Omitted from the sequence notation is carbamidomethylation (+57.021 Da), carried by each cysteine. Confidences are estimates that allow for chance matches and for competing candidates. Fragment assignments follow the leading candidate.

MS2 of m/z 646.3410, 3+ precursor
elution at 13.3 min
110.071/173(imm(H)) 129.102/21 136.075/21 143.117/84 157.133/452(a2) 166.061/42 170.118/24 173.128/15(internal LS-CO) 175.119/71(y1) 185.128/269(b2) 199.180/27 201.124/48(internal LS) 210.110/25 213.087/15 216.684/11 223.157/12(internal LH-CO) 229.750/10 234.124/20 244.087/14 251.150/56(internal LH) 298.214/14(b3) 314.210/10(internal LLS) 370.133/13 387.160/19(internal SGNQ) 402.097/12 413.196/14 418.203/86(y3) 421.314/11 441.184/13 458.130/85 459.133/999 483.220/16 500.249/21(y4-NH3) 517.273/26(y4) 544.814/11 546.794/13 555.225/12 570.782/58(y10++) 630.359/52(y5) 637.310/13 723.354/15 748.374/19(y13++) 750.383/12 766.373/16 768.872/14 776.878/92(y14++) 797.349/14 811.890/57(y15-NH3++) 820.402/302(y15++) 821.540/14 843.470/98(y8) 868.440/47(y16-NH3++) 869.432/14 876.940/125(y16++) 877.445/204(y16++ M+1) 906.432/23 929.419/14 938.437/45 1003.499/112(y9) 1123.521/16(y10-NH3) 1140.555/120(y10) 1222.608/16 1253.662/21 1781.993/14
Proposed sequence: ALLSGNQLHCGGVLVNER (prob. 99%)
Theoretical neutral mass: 1935.9949 Da
Precursor mass error: +3.2 ppm
Cleavages seen: 11 of 17
Source protein: Kallikrein-7 (KLK7, P49862)
Species: Homo sapiens
Observed mass: 1936.001 Da

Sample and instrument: The biological material was derived from Homo sapiens. The experiment used HCD for fragmentation.